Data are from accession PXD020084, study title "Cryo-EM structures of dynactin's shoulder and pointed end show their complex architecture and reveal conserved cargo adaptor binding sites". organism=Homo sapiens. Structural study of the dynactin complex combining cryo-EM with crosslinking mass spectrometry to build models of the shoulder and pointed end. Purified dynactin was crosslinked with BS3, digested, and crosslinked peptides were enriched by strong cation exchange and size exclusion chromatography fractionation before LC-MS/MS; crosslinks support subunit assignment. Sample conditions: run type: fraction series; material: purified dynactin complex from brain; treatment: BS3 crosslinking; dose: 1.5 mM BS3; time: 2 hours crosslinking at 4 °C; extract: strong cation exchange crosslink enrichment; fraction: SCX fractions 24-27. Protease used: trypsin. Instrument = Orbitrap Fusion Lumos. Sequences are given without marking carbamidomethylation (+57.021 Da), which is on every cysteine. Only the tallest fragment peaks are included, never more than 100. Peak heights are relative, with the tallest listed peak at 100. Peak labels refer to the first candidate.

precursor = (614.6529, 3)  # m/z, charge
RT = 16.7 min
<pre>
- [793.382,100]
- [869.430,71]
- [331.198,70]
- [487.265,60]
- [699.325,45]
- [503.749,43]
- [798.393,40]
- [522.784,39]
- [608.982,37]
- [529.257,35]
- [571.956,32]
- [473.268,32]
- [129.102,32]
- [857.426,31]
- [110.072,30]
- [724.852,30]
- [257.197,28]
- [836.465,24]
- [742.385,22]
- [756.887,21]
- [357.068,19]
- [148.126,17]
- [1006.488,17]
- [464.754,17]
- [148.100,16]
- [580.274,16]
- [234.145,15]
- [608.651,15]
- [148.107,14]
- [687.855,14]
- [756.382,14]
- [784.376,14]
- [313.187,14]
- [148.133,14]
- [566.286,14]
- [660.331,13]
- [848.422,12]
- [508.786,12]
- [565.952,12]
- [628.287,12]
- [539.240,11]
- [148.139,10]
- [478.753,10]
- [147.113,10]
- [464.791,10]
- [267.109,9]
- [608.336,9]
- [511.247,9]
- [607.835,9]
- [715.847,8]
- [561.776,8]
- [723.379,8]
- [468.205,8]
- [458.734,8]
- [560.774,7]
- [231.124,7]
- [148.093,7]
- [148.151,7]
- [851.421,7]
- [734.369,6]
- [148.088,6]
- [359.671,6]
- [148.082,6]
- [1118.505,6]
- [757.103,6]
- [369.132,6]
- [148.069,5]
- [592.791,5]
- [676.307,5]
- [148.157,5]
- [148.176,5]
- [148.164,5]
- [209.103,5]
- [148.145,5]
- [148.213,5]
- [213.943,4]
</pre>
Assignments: 147.113 is y1 +K, 234.145 is y2 +S, 331.198 is y3 +P, 628.287 is y5 +CH, 699.325 is y6 +A, 798.393 is y7 +V, 869.430 is y8 +A, 1006.488 is y9 +H, 503.749 is y9^2, 660.331 is y12^2 +EAI, 724.852 is y13^2 +E, 793.382 is y14^2 +H, 529.257 is y14^3, 857.426 is y15^2 +K, 571.956 is y15^3, 257.197 is b2 +KK, 129.102 is b2^2, 723.379 is b6, 836.465 is b7 +I, 487.265 is b8^2 +H, 522.784 is b9^2 +A, 607.835 is b11^2 +VA, 687.855 is b12^2 +C, 756.382 is b13^2 +H, 848.422 is b15^2 +PS, 313.187 is y3-H2O, 851.421 is y8-H2O, 715.847 is y13-H2O^2, 784.376 is y14-H2O^2, 478.753 is b8-NH3^2, 608.651 is precursor-H2O^3, 608.982 is precursor-NH3^3, 209.103 is internal HA, 267.109 is internal HE, 369.132 is internal ACH, 468.205 is internal VACH, 110.072 is immonium H, 608.336 is b11^2 iso1, 756.887 is b13^2 iso1
Call: KKHEEAIHAVACHPSK
Est. probability: 99%
Alternatives: -
Modified residues: only the fixed ones; Calculated mass: 1840.9366 Da; Matched intensity: 73%; Bond coverage: 14 of 15; Protein match: Striatin-4 (STRN4, Q9NRL3); Protein's organism: Homo sapiens; Stretches of unproven order: E5-A6